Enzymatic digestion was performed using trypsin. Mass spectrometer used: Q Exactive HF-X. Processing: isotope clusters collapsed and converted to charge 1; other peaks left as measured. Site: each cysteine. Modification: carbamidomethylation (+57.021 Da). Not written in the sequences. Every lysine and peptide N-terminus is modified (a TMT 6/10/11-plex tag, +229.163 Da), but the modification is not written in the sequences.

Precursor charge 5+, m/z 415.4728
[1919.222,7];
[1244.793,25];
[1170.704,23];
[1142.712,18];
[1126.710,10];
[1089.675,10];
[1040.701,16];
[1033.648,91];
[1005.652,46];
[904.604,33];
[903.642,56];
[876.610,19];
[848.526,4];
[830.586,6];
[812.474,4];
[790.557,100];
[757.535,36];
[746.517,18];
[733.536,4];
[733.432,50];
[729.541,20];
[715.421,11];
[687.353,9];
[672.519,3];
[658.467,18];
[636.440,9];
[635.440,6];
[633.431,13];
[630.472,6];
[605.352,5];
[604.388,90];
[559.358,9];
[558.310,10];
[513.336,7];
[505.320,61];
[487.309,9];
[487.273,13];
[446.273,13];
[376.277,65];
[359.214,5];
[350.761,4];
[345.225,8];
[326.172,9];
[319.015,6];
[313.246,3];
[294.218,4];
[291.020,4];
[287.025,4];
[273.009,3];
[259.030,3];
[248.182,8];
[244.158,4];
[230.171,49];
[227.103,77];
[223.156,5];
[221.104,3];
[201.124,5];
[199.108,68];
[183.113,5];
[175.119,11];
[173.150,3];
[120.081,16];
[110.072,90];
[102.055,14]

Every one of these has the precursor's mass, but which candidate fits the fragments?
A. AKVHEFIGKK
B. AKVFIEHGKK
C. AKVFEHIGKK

C
For the b and y ions, the match counts are 7 for A, 6 for B and 10 for C.

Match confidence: very strong
Peak annotations: [(376.277, "y1"), (733.536, "y2"), (790.557, "y3"), (903.642, "y4"), (1040.701, "y5"), (658.467, "b2"), (757.535, "b3"), (904.604, "b4"), (1033.648, "b5"), (1170.704, "b6"), (630.472, "a2"), (729.541, "a3"), (876.610, "a4"), (1005.652, "a5"), (1142.712, "a6"), (102.055, "imm(E)"), (110.072, "imm(H)"), (120.081, "imm(F)"), (230.171, "intact tag")]